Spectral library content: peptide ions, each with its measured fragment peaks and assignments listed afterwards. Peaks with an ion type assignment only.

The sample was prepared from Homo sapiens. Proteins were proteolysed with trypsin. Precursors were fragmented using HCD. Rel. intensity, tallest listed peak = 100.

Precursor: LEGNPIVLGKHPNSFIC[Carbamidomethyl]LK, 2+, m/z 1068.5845
  978.507,100.0 = y8+
  420.227,67.9 = y3+
  1300.676,56.6 = y11+
  211.144,50.5 = internal-PI
  183.149,46.8 = internal-PI-CO
  494.223,45.2 = b5-NH3+
  1413.757,43.2 = y12+
  243.133,41.7 = b2+
  414.199,38.0 = b4+
  310.211,37.1 = internal-PIV
  1115.558,35.9 = y9+
  1140.656,32.5 = b11-H2O+
  215.140,29.8 = a2+
  1512.832,27.0 = y13+
  862.488,26.5 = y15++ M+1
  533.314,26.0 = y4+
  881.459,24.3 = y7+
  260.197,21.9 = y2+
  511.254,21.6 = b5+
  607.310,19.6 = b6-NH3+
  1722.946,18.8 = y15+
  706.384,17.9 = b7-NH3+
  861.992,16.4 = y15++
  246.126,10.0 = internal-IC[Carbamidomethyl]-CO
  147.112,10.0 = y1+
  1098.560,9.5 = y9-NH3+
  723.408,9.5 = b7+
  269.124,9.5 = internal-GNP
  274.122,9.2 = internal-IC[Carbamidomethyl]
  624.342,9.1 = b6+
  300.155,9.0 = b3+
  423.294,7.7 = internal-PIVL
  707.376,7.4 = y12++
  1097.559,7.2 = y9-H2O+
  301.114,7.0 = internal-EGN
  680.387,6.2 = y5+
  325.186,6.2 = internal-NPI
  853.490,6.1 = y15-NH3++
  382.209,6.0 = internal-GNPI
  397.172,5.8 = b4-NH3+
  767.406,5.6 = y6+
  283.101,5.3 = internal-EGN-H2O
  212.101,4.5 = internal-NP
Confidence in the match: confident

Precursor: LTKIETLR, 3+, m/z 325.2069
  631.378,100.0 = y5+
  518.294,41.2 = y4+
  430.764,22.2 = y7++
  230.150,18.7 = internal-TK
  389.251,17.1 = y3+
  175.120,12.8 = y1+
  380.241,11.9 = y6++
  343.234,9.7 = b3+
  212.140,6.6 = internal-TK-H2O
  500.284,5.9 = y4-H2O+
  421.760,5.7 = y7-H2O++
  288.203,5.4 = y2+
  187.145,4.7 = a2+
  371.727,4.1 = y6-NH3++
  215.140,3.9 = b2+
  613.370,3.8 = y5-H2O+
  315.240,1.7 = a3+
  158.093,1.6 = y1-NH3+
  271.178,1.6 = y2-NH3+
  344.182,1.1 = internal-IET
Confidence in the match: confident